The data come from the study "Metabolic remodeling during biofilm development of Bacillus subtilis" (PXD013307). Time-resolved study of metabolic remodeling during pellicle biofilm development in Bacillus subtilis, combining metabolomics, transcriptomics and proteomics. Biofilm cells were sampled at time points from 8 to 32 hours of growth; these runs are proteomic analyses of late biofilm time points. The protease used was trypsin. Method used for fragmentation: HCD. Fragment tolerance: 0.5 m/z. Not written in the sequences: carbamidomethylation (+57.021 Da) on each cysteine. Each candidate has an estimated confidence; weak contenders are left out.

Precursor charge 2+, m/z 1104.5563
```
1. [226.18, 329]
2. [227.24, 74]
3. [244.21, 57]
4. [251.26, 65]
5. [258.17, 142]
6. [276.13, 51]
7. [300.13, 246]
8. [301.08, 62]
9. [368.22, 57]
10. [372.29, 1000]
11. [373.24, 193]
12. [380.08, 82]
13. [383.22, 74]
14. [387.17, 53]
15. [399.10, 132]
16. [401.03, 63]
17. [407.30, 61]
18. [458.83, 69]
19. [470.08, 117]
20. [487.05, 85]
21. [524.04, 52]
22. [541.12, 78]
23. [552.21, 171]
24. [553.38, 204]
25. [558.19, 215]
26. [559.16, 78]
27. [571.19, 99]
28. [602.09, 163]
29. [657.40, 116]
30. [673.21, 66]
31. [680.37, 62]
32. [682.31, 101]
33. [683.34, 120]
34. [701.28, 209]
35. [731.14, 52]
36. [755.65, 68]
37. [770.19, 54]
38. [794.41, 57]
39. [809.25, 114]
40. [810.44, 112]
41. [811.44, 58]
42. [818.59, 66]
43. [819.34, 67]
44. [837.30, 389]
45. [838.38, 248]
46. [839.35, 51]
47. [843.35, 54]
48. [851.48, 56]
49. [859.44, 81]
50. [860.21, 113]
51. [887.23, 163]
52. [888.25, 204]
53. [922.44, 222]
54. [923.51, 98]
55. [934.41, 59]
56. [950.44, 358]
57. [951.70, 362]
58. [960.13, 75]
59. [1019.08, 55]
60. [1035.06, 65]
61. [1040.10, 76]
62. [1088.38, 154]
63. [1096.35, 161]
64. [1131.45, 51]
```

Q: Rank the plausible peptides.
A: DALVATEHLPPYEDVWPQK 99%

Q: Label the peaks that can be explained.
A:
258.17	y2-NH3
300.13	b3
372.29	y3
373.24	y3 isotope
399.10	b4
470.08	b5
541.12	y4-NH3
553.38	b6-H2O
558.19	y4
559.16	y4 isotope
571.19	b6
657.40	y5
682.31	b7-H2O
809.25	a8
837.30	b8
838.38	b8 isotope
922.44	a9
950.44	b9

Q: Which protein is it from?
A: Uncharacterized protein YitL (yitL, O06747), residues 110 to 128.

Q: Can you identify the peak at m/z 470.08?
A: Assignment for m/z 470.08: b5, i.e. the first 5 residues (DALVA), charge 1+.